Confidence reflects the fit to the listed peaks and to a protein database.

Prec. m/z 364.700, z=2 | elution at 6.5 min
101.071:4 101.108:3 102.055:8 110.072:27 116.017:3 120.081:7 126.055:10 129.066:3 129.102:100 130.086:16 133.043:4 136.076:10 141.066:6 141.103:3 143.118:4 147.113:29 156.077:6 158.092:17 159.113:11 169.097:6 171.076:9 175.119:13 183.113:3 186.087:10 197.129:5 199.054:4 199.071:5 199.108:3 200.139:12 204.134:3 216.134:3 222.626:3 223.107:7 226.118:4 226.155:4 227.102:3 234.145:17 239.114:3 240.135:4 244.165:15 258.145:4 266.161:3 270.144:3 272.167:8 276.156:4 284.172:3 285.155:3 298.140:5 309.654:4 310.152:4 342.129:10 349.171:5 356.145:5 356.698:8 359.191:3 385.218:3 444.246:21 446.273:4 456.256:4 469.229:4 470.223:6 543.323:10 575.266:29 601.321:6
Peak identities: 101.108 [imm(K)] | 102.055 [imm(E)] | 129.102 [y1-H2O] | 130.086 [y1-NH3] | 147.113 [y1] | 158.092 [a2] | 186.087 [b2] | 222.626 [y4^2+] | 258.145 [y2-H2O] | 276.156 [y2] | 285.155 [b3] | 298.140 [PAE internal] | 444.246 [y4]
Hits:
  NAVPAEK (0.75)
  something else (0.25)

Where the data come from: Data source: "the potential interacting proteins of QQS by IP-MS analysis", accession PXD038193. The biological source of the sample is Arabidopsis thaliana. The sample: material: anthers; time: flower stage 12-15; genotype: QQS overexpression (35S:QQS-Flag); extract: anti-FLAG immunoprecipitation. The digesting enzyme was trypsin. The measurements used LTQ as the mass spectrometer and HCD for fragmentation.